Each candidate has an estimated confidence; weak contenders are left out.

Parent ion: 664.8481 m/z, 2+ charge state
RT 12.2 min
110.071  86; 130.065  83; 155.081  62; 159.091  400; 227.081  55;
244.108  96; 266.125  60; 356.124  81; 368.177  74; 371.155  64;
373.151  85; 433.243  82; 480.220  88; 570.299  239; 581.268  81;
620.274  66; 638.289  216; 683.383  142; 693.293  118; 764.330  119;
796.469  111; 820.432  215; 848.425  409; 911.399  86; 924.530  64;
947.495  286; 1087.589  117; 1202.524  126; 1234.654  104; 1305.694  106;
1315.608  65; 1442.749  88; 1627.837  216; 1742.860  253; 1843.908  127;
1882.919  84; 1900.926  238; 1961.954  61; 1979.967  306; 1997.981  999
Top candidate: unknown
Observed mass: 1327.682 Da

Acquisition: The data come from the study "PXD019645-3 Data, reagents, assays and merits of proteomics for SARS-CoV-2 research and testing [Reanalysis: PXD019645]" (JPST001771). Experimental condition: material: cells. The protein sample was treated with trypsin for digestion. Acquisition instrument: Orbitrap Fusion Lumos.